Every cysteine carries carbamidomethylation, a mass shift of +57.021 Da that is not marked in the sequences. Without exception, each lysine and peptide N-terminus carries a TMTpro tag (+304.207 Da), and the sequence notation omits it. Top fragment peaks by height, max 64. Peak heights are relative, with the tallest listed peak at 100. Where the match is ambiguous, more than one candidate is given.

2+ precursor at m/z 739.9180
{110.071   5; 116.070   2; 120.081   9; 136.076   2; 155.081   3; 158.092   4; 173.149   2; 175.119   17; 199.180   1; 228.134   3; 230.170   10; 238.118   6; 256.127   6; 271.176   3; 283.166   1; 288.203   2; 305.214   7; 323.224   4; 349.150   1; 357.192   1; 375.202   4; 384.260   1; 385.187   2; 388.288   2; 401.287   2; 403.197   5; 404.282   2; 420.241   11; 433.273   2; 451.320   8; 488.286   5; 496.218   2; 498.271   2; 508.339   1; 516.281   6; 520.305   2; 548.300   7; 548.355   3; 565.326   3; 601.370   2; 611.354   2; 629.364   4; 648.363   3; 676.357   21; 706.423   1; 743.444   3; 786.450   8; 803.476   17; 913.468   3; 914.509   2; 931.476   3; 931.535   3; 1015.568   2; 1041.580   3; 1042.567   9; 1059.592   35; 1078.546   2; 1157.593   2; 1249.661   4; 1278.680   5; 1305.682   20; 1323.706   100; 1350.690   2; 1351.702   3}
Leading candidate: DQQPGTFLLR
Probability correct: 99%
Formula: C60[13C]7H108N16[15N]2O19
Precursor error: +0.1 ppm
Matched intensity: 50%
Bonds covered: 8 of 9
From protein: Signal transducer and activator of transcription 1 (Stat1, P42225)
Organism: Mus musculus
Order taken from the database: G5-T6
What each peak is:
{110.071   5 = none; 116.070   2 = none; 120.081   9 = imm. F; 136.076   2 = none; 155.081   3 = internal PG; 158.092   4 = y1-NH3; 173.149   2 = none; 175.119   17 = y1; 199.180   1 = none; 228.134   3 = none; 230.170   10 = none; 238.118   6 = internal PGT-H2O; 256.127   6 = internal PGT; 271.176   3 = y2-NH3; 283.166   1 = none; 288.203   2 = y2; 305.214   7 = intact tag; 323.224   4 = none; 349.150   1 = none; 357.192   1 = none; 375.202   4 = none; 384.260   1 = y3-NH3; 385.187   2 = none; 388.288   2 = none; 401.287   2 = y3; 403.197   5 = internal PGTF; 404.282   2 = none; 420.241   11 = b1; 433.273   2 = none; 451.320   8 = none; 488.286   5 = none; 496.218   2 = none; 498.271   2 = none; 508.339   1 = none; 516.281   6 = internal PGTFL; 520.305   2 = a2; 548.300   7 = b2; 548.355   3 = y4; 565.326   3 = none; 601.370   2 = none; 611.354   2 = none; 629.364   4 = internal PGTFLL; 648.363   3 = a3; 676.357   21 = b3; 706.423   1 = y6; 743.444   3 = none; 786.450   8 = y7-NH3; 803.476   17 = y7; 913.468   3 = b6-H2O; 914.509   2 = y8-NH3; 931.476   3 = b6; 931.535   3 = y8; 1015.568   2 = none; 1041.580   3 = y9-H2O; 1042.567   9 = y9-NH3; 1059.592   35 = y9; 1078.546   2 = b7; 1157.593   2 = none; 1249.661   4 = none; 1278.680   5 = none; 1305.682   20 = none; 1323.706   100 = none; 1350.690   2 = none; 1351.702   3 = none}

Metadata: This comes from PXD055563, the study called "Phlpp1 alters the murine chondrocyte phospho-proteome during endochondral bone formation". The origin of the sample is Mus musculus. Recorded for this sample: material: chondrocytes; extract: total protein (unenriched); fraction: 03. Protein digestion was performed with trypsin. Instrument used: Orbitrap Fusion Lumos.